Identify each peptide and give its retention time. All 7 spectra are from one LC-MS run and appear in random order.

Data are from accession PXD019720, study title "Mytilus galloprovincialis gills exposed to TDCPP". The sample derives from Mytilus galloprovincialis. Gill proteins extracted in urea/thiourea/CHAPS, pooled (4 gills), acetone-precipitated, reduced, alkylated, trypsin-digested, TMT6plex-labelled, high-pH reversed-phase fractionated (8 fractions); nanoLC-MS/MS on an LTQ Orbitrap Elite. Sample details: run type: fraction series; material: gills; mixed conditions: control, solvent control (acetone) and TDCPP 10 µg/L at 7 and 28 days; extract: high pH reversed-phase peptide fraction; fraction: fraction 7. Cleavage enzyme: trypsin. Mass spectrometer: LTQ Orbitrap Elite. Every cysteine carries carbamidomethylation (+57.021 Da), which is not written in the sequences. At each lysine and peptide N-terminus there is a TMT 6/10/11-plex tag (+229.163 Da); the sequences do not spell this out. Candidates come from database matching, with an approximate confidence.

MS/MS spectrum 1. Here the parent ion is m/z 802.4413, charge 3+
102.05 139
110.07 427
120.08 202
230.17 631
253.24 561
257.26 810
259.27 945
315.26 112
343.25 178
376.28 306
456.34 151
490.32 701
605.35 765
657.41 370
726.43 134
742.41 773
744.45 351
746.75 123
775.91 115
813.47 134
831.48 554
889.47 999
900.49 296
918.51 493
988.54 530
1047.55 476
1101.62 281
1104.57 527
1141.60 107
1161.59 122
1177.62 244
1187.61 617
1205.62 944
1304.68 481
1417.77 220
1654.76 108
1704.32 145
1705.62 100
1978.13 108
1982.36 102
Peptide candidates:
1. LIGGSSSSEGTVLVFHDNK | very high, 99%
Marked peaks:
- immonium E, 102.05
- immonium H, 110.07
- immonium F, 120.08
- cleaved tag, 230.17
- a1, 315.26
- b1, 343.25
- y1, 376.28
- b2, 456.34
- y2, 490.32
- y3, 605.35
- b5, 657.41
- b6-H2O, 726.43
- y4, 742.41
- b6, 744.45
- b7-H2O, 813.47
- b7, 831.48
- y5, 889.47
- b8-H2O, 900.49
- b8, 918.51
- y6, 988.54
- b9, 1047.55
- y7, 1101.62
- b10, 1104.57
- a11, 1177.62
- b11-H2O, 1187.61
- b11, 1205.62
- b12, 1304.68
- b13, 1417.77
RT: 132.8 min

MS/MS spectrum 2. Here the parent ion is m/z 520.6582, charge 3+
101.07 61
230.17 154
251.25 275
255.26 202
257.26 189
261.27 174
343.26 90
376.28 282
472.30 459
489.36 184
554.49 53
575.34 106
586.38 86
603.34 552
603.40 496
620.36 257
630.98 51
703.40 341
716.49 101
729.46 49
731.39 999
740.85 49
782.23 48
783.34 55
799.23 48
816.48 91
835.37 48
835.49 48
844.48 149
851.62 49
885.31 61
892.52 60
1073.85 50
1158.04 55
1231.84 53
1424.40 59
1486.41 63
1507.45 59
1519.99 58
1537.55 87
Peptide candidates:
1. LEMQIINLK | very high, 99%
Marked peaks:
- immonium Q, 101.07
- cleaved tag, 230.17
- b1, 343.26
- y1, 376.28
- b2, 472.30
- y2, 489.36
- a3, 575.34
- y3-NH3, 586.38
- b3, 603.34
- y3, 603.40
- a4, 703.40
- y4, 716.49
- b4, 731.39
- a5, 816.48
- b5, 844.48
RT: 166.5 min

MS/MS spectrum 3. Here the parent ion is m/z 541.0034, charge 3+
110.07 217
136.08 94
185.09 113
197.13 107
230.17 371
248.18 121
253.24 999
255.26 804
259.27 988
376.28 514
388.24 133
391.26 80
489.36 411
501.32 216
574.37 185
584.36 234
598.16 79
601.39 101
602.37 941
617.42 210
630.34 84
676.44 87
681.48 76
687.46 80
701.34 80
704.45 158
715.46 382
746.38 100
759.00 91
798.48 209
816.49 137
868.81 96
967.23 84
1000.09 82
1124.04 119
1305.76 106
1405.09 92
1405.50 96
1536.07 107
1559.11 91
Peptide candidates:
1. GTLTLTTSQLK | very high, 99%
Marked peaks:
- cleaved tag, 230.17
- y1, 376.28
- b2, 388.24
- y2, 489.36
- b3, 501.32
- a4, 574.37
- b4-H2O, 584.36
- b4, 602.37
- y3, 617.42
- a5, 687.46
- y4, 704.45
- b5, 715.46
- b6-H2O, 798.48
- b6, 816.49
RT: 120.8 min

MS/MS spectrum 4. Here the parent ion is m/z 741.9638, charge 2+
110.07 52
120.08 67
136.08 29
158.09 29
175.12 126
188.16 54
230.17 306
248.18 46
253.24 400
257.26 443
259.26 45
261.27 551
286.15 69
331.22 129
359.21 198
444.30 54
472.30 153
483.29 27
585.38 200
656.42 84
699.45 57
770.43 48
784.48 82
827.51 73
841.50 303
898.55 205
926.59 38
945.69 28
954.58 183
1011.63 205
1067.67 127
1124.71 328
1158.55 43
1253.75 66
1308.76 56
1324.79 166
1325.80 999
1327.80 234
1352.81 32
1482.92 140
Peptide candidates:
1. ELLAQGLLLQR | very high, 99%
Marked peaks:
- y1-NH3, 158.09
- y1, 175.12
- cleaved tag, 230.17
- y2-NH3, 286.15
- a1, 331.22
- b1, 359.21
- a2, 444.30
- b2, 472.30
- b3, 585.38
- b4, 656.42
- y6, 699.45
- b5, 784.48
- y7, 827.51
- b6, 841.50
- y8, 898.55
- a7, 926.59
- b7, 954.58
- y9, 1011.63
- b8, 1067.67
- y10, 1124.71
- parent, 1482.92
RT: 159.1 min

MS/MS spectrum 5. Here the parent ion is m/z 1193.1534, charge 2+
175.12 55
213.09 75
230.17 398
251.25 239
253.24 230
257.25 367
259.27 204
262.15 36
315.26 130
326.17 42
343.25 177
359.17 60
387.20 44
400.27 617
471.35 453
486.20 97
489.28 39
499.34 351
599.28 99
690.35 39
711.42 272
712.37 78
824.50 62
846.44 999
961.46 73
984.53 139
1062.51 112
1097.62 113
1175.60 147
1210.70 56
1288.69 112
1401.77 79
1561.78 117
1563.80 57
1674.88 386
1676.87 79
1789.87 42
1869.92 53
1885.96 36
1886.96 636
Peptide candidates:
1. LGVPDICLILTDGVSNINSR | very high, 99%
Marked peaks:
- y1, 175.12
- int. PD, 213.09
- cleaved tag, 230.17
- y2, 262.15
- a1, 315.26
- int. PDI, 326.17
- b1, 343.25
- y3-NH3, 359.17
- int. ICL, 387.20
- b2, 400.27
- a3, 471.35
- int. PDIC, 486.20
- y4, 489.28
- b3, 499.34
- int. PDICL, 599.28
- y6, 690.35
- b5, 711.42
- int. PDICLI, 712.37
- b6, 824.50
- y8, 846.44
- y9, 961.46
- b7, 984.53
- y10, 1062.51
- b8, 1097.62
- y11, 1175.60
- b9, 1210.70
- y12, 1288.69
- y13, 1401.77
- y14, 1561.78
- y15, 1674.88
- y17-NH3, 1869.92
- y17, 1886.96
RT: 221.5 min

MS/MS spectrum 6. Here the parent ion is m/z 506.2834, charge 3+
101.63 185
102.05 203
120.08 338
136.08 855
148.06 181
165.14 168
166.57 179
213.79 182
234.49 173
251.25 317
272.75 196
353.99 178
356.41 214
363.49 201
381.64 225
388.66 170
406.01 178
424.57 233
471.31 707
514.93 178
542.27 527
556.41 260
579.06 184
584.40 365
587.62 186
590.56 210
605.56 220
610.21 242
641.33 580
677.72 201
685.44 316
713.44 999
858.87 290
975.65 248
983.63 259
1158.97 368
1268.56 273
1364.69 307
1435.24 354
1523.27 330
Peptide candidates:
1. LQLEYVFGYR | very high, 99%
Marked peaks:
- immonium E, 102.05
- immonium F, 120.08
- immonium Y, 136.08
- b2, 471.31
- y4, 542.27
- a3, 556.41
- b3, 584.40
- y5, 641.33
- a4, 685.44
- b4, 713.44
RT: 176.3 min

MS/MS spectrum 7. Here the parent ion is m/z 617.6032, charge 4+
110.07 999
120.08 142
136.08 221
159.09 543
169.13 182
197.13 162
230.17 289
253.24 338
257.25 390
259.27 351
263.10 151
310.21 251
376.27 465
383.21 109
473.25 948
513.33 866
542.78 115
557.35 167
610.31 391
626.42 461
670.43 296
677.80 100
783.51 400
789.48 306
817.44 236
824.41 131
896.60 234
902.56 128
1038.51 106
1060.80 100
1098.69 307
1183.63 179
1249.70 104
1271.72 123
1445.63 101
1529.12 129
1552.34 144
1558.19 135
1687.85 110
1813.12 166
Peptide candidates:
1. AGDHVDFIVWPVLYLHK | very high, 99%
Marked peaks:
- immonium H, 110.07
- immonium F, 120.08
- immonium Y, 136.08
- immonium W, 159.09
- int. PV-CO, 169.13
- int. PV, 197.13
- cleaved tag, 230.17
- int. DF, 263.10
- int. PVL, 310.21
- y1, 376.27
- int. VWP, 383.21
- b3, 473.25
- y2, 513.33
- b8++, 542.78
- b4, 610.31
- y3, 626.42
- y4, 789.48
- b6, 824.41
- y5, 902.56
- y7, 1098.69
- b9, 1183.63
RT: 187.8 min